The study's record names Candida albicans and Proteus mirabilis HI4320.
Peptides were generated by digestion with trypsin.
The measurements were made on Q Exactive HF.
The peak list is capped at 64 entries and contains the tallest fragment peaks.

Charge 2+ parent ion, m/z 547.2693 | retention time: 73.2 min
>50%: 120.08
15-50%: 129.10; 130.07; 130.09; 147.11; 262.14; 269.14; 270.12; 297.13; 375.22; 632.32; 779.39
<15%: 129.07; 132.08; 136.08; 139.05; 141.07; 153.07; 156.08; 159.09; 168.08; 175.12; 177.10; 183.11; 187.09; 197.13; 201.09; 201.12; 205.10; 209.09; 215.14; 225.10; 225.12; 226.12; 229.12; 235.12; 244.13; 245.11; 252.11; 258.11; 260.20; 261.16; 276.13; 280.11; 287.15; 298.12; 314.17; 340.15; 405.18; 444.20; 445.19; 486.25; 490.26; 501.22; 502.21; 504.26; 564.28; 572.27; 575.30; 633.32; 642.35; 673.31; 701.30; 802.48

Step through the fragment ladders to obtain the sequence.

From precursor m/z 547.2693 and charge 2+, the neutral mass comes to 1092.524 Da.

Beginning at water plus a proton (19.018), read the y ions from the C-terminus:
y1 147.11: +128.09 = K
y2 262.14: +115.03 = D
y3 375.22: +113.08 = L/I
y4 504.26: +129.04 = E
y5 575.30: +71.04 = A
y6 632.32: +57.02 = G
y7 779.39: +147.07 = F
How far from the last y ion to MH+? 314.14 = perhaps Q + W (order unknown)

That gives <314.14>FGAELDK; these steps do not settle the rest. Leu and Ile weigh the same, so both are written L.

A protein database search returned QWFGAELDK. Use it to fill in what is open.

The gap of 314.14 is QW, calculated 314.138.
Its calculated mass is 1092.524 Da, and the precursor gives 1092.524.

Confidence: almost certain, 99%
Ion assignments: 120.08 (immonium F); 129.07 (internal GA); 129.10 (y1-H2O); 130.09 (y1-NH3); 147.11 (y1); 159.09 (immonium W); 177.10 (internal FG-CO); 201.09 (internal AE); 201.12 (internal LD-CO); 205.10 (internal FG); 229.12 (internal LD); 244.13 (y2-H2O); 245.11 (y2-NH3); 258.11 (internal GAE); 262.14 (y2); 276.13 (internal FGA); 287.15 (a2); 297.13 (b2-H2O); 298.12 (b2-NH3); 314.17 (internal AEL); 375.22 (y3); 405.18 (internal FGAE); 444.20 (b3-H2O); 445.19 (b3-NH3); 486.25 (y4-H2O); 501.22 (b4-H2O); 502.21 (b4-NH3); 504.26 (y4); 572.27 (b5-H2O); 575.30 (y5); 632.32 (y6); 701.30 (b6-H2O); 779.39 (y7)